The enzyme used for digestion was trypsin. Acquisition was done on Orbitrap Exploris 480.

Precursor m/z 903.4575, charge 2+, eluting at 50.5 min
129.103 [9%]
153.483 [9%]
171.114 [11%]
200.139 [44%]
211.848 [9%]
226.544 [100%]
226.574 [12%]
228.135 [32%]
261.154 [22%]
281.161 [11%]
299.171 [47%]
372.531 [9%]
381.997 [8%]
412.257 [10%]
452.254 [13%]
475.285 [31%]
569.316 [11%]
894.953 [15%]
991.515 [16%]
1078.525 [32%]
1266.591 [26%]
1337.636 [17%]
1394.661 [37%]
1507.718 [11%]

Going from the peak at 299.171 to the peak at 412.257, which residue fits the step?
The gap amounts to 113.086; the matching residue is leucine or isoleucine (L/I) at residue mass 113.084.

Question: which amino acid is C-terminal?
Lysine, written K.

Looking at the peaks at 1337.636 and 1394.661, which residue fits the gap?
The distance between the peaks is 57.025, which fits the residue mass of glycine (G), 57.021.

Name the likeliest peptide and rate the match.
#1 QVALGAGMSSGSDAVTINK | high

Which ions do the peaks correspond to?
- b(3), 299.171
- a(2), 200.139
- y(15), 1394.661
- b(2), 228.135
- y(11), 1078.525
- y(4), 475.285
- y(13), 1266.591
- y(2), 261.154
- y(14), 1337.636
- y(10), 991.515
- precursor-NH3++, 894.953
- b(5)-NH3, 452.254
- y(16), 1507.718
- b(3)-H2O, 281.161
- int. VA, 171.114
- b(4), 412.257
- y(1)-H2O, 129.103

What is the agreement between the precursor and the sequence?
Error in ppm: +0.8 (calculated m/z 903.4567).

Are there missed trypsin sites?
No, none.

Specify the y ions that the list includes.
y2, y4, y10, y11, y13, y14, y15 and y16.

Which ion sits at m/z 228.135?
Assignment for m/z 228.135: b(2), i.e. the first 2 residues (QV), charge 1+.